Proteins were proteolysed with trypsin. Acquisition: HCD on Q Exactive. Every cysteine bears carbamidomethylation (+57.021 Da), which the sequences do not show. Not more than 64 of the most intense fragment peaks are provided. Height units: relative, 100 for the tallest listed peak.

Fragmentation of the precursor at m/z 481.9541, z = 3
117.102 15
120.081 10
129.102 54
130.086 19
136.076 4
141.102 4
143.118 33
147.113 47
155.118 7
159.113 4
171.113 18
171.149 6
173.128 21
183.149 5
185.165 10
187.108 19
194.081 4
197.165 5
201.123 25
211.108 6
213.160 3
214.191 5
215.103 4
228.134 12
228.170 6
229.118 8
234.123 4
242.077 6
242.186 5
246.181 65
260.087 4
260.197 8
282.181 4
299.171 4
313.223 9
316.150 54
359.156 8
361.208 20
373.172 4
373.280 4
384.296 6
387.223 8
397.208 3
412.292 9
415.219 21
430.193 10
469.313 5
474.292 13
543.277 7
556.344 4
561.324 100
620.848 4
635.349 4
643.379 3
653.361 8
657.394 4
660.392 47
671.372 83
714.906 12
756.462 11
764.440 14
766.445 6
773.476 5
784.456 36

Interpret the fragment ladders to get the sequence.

Precursor: m/z 481.9541; charge: 3+; neutral mass: 1442.840 Da.

From the C-terminus, the y series, with water plus one proton (19.018) as its origin:
y1 147.113: +128.095 = K
y2 246.181: +99.068 = V
y3 361.208: +115.027 = D
y4 474.292: +113.084 = L/I
y5 561.324: +87.032 = S
y6 660.392: +99.068 = V
y7 773.476: +113.084 = L/I
How far from the last y ion to MH+? 670.37 = a gap (residues unknown)

Stepping through the b ions from the N-terminus, beginning from a proton (1.007):
b2 242.186: +241.179 = a gap that could be K + L/I
b3 313.223: +71.037 = A
b4 412.292: +99.069 = V
b5 469.313: +57.021 = G
b6 556.344: +87.031 = S
b7 671.372: +115.028 = D
b8 784.456: +113.084 = L/I

These singly charged ions give only part of the sequence: {241.179}AVGSDLVSLDVK. Leu and Ile weigh the same, so both are written L.

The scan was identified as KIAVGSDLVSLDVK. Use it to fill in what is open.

Gap 241.179 -> KI (241.179)
Total: 1442.834 Da calculated, 1442.840 Da from the precursor.

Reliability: firm
What each peak is: 147.113 is y1 | 246.181 is y2 | 361.208 is y3 | 474.292 is y4 | 561.324 is y5 | 660.392 is y6 | 773.476 is y7 | 242.186 is b2 | 313.223 is b3 | 412.292 is b4 | 469.313 is b5 | 556.344 is b6 | 671.372 is b7 | 784.456 is b8 | 129.102 is y1-H2O | 130.086 is y1-NH3 | 228.170 is y2-H2O | 653.361 is b7-H2O | 766.445 is b8-H2O | 214.191 is a2 | 384.296 is a4 | 643.379 is a7 | 756.462 is a8 | 143.118 is internal AV-CO | 159.113 is internal VS-CO | 171.113 is internal AV | 173.128 is internal SL-CO | 185.165 is internal LV-CO | 187.108 is internal VS | 201.123 is internal SL | 213.160 is internal LV | 215.103 is internal DV | 228.134 is internal AVG | 229.118 is internal DL | 242.077 is internal GSD-H2O | 260.087 is internal GSD | 316.150 is internal SDL | 359.156 is internal VGSD | 373.172 is internal GSDL | 415.219 is internal SDLV